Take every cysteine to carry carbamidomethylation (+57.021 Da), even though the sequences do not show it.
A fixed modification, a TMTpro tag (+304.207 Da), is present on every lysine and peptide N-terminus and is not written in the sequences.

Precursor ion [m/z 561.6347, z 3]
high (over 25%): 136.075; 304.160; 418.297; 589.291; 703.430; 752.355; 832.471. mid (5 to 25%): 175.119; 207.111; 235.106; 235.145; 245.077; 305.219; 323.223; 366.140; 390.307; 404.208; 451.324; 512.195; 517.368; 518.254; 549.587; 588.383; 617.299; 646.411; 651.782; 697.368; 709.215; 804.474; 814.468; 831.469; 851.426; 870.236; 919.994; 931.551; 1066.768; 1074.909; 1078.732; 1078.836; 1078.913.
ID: LVEGEVYAVDER
Probability: 99%
Next best: nothing close
Mods: only the fixed ones
Calculated monoisotopic mass: 1681.8848 Da
Precursor error: -1.5 ppm
Share of listed intensity explained: 74%
Cleavages seen: 10 of 11
Source protein: Gamma-glutamylaminecyclotransferase (GGACT, Q9BVM4)
Residues: 62-73
Organism: Homo sapiens
Measured neutral mass: 1681.882 Da
Stretches of unproven order: V9-D10
Matched peaks: 136.075 Imm-Y; 175.119 y1; 207.111 int. YA-CO; 235.106 int. YA; 245.077 int. DE; 304.160 y2; 390.307 a1; 418.297 b1; 517.368 b2; 518.254 y4; 589.291 y5; 646.411 b3; 703.430 b4; 752.355 y6; 804.474 a5; 814.468 b5-H2O; 832.471 b5; 851.426 y7; 931.551 b6

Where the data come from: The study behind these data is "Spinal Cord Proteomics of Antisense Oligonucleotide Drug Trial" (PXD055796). This one is from Homo sapiens. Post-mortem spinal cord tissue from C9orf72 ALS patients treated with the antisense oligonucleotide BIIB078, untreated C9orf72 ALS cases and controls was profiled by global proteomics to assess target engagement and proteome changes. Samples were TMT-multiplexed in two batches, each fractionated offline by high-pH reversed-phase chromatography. Sample conditions: run type: fraction series; material: spinal cord tissue; extract: high-pH reversed-phase peptide fraction; fraction: 43. Peptides were generated by digestion with trypsin. Instrument = Orbitrap Astral; fragmentation = HCD.